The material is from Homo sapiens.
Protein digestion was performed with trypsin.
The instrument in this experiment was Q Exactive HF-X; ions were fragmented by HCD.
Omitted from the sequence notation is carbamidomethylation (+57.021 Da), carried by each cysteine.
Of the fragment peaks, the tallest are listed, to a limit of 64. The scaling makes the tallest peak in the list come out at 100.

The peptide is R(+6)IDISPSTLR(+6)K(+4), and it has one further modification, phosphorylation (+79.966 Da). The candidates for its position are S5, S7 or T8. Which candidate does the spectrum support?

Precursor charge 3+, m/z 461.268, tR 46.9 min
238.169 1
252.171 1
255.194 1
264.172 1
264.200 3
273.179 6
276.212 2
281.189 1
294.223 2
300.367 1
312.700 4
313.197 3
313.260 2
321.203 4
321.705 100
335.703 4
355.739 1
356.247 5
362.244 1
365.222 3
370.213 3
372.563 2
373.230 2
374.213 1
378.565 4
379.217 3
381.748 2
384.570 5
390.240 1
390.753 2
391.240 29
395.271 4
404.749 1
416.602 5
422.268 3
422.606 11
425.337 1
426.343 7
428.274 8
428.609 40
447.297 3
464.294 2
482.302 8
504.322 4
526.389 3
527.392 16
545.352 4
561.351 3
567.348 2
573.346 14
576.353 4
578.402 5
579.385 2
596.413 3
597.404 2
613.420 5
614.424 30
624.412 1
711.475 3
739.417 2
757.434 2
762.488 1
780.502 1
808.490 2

Placement on S5 fits y5 at 614.424 and y6 at 711.475; placement on S7 does not. The evidence from y4++ at 264.200, y4 at 527.392 and y5 at 614.424 fits S5 and not T8. The location is S5: R(+6)IDIS(ph)PSTLR(+6)K(+4).

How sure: confident, 99%
Fragment ions:
- y4-H2O++, 255.194
- y4++, 264.200
- b2, 276.212
- y2, 313.260
- b6-H3PO4++, 335.703
- b3-H2O, 373.230
- b3-NH3, 374.213
- b7-H3PO4++, 379.217
- y7-H3PO4++, 390.753
- b3, 391.240
- y3, 426.343
- precursor-H3PO4+++, 428.609
- y8-H3PO4++, 447.297
- int STLR(+6), 464.294
- b4, 504.322
- y4, 527.392
- y10-H3PO4++, 561.351
- b10-H3PO4++, 567.348
- b5-H3PO4, 573.346
- y5-H2O, 596.413
- y5, 614.424
- y6, 711.475
- b7-H3PO4, 757.434
- y7-H3PO4, 780.502